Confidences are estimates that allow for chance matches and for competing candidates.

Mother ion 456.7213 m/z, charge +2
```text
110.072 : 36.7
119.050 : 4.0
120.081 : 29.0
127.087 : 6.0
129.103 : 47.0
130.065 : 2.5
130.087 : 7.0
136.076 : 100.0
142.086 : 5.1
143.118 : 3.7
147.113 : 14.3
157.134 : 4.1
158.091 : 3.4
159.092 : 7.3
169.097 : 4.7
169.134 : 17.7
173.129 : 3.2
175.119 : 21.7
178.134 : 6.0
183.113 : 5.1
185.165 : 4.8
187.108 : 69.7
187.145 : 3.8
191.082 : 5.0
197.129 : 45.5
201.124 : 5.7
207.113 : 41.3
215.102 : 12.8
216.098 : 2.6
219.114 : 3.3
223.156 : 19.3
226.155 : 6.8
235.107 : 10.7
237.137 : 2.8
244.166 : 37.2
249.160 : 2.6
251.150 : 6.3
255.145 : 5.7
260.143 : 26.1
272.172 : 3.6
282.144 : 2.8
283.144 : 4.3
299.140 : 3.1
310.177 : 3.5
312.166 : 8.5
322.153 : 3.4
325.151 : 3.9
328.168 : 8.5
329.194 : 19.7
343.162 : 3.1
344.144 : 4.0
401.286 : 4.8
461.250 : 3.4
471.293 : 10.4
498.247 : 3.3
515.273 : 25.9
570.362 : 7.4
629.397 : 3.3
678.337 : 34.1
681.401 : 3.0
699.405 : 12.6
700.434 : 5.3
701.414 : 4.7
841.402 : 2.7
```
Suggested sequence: AYYWGPR
Estimated confidence: very high, 99%
Lower-ranked matches: -
Elemental formula: C45H57N11O10 | Calculated monoisotopic mass: 911.4290 Da | Explained intensity: 35% | Stretches of unproven order: none
Peak annotations: y1 (175.119); y2 (272.172); y3 (329.194); y4 (515.273); y5 (678.337); y6 (841.402); b2 (235.107); y1-17 (158.091); y2-17 (255.145); y3-17 (312.166); y4-17 (498.247); a2 (207.113); immonium Y (136.076); immonium W (159.092)

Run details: The peptides result from digestion with trypsin. Mass spectrometer used: Q Exactive.